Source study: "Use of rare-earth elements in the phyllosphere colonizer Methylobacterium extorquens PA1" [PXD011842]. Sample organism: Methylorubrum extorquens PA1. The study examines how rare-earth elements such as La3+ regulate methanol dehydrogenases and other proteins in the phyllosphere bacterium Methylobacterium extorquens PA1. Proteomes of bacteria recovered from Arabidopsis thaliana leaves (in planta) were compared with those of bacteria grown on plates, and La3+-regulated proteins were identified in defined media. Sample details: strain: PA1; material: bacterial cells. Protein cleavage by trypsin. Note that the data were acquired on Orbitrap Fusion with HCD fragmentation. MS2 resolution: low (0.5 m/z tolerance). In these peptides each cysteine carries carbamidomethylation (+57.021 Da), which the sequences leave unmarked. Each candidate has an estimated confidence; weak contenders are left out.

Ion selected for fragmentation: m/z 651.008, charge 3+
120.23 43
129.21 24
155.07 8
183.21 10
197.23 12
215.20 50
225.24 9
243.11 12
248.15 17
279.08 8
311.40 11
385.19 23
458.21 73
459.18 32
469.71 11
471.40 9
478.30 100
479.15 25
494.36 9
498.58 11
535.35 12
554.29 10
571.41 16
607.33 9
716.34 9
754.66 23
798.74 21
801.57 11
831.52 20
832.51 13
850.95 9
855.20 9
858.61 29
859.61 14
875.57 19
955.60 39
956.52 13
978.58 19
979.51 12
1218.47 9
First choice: ELLSKYDFPGDDIPITK
Reliability: 99%
Next best: -
Modifications: none; Chemical formula: C90H139N19O29; Calculated mass: 1949.9986 Da; Explained intensity: 65%; Protein's organism: Methylorubrum extorquens; Neutral mass: 1950.002 Da
Matched peaks:
  248.15 y2
  458.21 y4
  801.57 y7
  858.61 y8
  955.60 y9
  478.30 y9^2+
  798.74 y14^2+
  855.20 y15^2+
  243.11 b2
  129.21 y1-H2O
  225.24 b2-H2O
  716.34 b6-H2O
  831.52 b7-H2O
  215.20 a2
  554.29 b5-NH3 or y5-NH3
  571.41 y5 or b5
  120.23 imm F
  832.51 b7-H2O 13C
  859.61 y8 13C
  956.52 y9 13C